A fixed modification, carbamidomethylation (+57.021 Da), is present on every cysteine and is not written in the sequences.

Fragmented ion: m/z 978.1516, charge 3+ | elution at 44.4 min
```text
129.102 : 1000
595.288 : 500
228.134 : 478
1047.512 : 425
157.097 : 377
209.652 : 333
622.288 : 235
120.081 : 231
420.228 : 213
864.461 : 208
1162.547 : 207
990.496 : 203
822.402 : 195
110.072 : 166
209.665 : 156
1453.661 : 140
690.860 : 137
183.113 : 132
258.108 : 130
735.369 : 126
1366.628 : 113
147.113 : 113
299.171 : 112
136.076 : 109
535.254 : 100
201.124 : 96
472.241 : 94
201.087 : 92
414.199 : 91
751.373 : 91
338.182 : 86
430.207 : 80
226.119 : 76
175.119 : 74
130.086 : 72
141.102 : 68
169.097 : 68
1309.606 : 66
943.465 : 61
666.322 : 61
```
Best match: GVAADLSHISTKAEVSGFDGPASLSDCLK
Reliability: almost certain, 99%
Modifications: only the fixed ones; Elemental formula: C125H202N34O45S; Theoretical neutral mass: 2931.4284 Da; Mass error: +1.6 ppm; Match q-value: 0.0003
Marked peaks:
imm. H	110.072
imm. F	120.081
a2	129.102
y1-NH3	130.086
internal PA-CO	141.102
y1	147.113
b2	157.097
internal PA	169.097
internal LS-H2O	183.113
internal AE	201.087
internal LS	201.124
internal GPA	226.119
b3	228.134
internal AAD	258.108
b4	299.171
internal LSH	338.182
b5	414.199
y3	420.228
y4	535.254
y5	622.288
b14++	690.860
y6	735.369
b8	751.373
y7	822.402
b9	864.461
b19++	943.465
y9	990.496
y10	1047.512
y11	1162.547
y12	1309.606
y13	1366.628
y14	1453.661

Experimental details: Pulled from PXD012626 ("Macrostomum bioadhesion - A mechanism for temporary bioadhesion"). Sample: Macrostomum lignano. Recorded for this sample: strain: DV1. The digest was prepared with trypsin. These are HCD spectra acquired on Q Exactive.